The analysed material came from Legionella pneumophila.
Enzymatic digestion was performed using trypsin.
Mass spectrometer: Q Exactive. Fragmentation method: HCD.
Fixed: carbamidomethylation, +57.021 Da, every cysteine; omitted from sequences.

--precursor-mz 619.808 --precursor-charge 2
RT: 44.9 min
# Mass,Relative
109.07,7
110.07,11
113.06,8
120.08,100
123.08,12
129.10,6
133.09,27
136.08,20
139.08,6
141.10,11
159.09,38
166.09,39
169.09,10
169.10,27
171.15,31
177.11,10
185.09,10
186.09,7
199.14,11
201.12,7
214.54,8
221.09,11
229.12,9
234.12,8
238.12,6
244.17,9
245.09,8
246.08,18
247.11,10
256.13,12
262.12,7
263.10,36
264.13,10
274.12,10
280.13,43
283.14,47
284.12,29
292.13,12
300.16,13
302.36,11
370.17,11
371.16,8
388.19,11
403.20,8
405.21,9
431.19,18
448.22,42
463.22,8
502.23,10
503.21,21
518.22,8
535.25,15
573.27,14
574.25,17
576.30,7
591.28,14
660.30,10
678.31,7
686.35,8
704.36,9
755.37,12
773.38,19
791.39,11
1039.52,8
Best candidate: QYLDALSPANF
Reliability: 99%
Matched intensity: 66%
Cleavages seen: 7 of 10
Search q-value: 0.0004
Specificity: one end was not made by the enzyme
Stretches of unproven order: Q1-Y2, D4-A5, P8-A9
Fragment assignments: 166.09 -> y1 | 280.13 -> y2 | 448.22 -> y4 | 535.25 -> y5 | 292.13 -> b2 | 405.21 -> b3 | 591.28 -> b5 | 704.36 -> b6 | 791.39 -> b7 | 262.12 -> y2-H2O | 263.10 -> y2-NH3 | 431.19 -> y4-NH3 | 518.22 -> y5-NH3 | 274.12 -> b2-H2O | 388.19 -> b3-NH3 | 502.23 -> b4-H2O | 503.21 -> b4-NH3 | 573.27 -> b5-H2O | 574.25 -> b5-NH3 | 686.35 -> b6-H2O | 773.38 -> b7-H2O | 264.13 -> a2 | 141.10 -> int. PA-CO | 169.10 -> int. PA | 185.09 -> int. SP | 186.09 -> int. AN | 201.12 -> int. LS | 229.12 -> int. LD | 238.12 -> int. SPA-H2O | 256.13 -> int. SPA | 283.14 -> int. PAN | 300.16 -> int. LDA | 370.17 -> int. SPAN | 463.22 -> int. YLDA | 120.08 -> imm(F) | 136.08 -> imm(Y)